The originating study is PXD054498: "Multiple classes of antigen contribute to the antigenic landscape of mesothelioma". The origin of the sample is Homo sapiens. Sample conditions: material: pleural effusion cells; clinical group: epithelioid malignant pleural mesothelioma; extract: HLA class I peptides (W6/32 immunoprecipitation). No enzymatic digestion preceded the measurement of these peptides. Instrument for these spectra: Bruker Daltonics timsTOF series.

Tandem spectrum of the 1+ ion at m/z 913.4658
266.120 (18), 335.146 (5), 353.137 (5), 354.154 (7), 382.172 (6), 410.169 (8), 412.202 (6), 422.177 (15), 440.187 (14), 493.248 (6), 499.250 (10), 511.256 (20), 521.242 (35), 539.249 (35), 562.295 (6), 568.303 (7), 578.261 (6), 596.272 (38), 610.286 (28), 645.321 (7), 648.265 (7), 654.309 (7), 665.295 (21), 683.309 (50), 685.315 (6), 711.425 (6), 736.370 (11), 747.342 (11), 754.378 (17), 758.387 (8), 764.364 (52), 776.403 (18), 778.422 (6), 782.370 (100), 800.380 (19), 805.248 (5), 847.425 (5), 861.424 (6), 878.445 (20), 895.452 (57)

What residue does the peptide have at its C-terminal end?
L/I (leucine or isoleucine).

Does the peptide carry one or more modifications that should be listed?
None to report.

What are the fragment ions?
  776.403 y8
  266.120 b2 +HQ
  440.187 b4 +SS
  539.249 b5 +V
  596.272 b6 +G
  683.309 b7 +S
  782.370 b8 +V
  758.387 y8-H2O
  422.177 b4-H2O
  521.242 b5-H2O
  578.261 b6-H2O
  665.295 b7-H2O
  764.364 b8-H2O
  511.256 a5
  754.378 a8
  895.452 parent-H2O

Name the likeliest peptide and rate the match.
HQSSVGSVL, 99%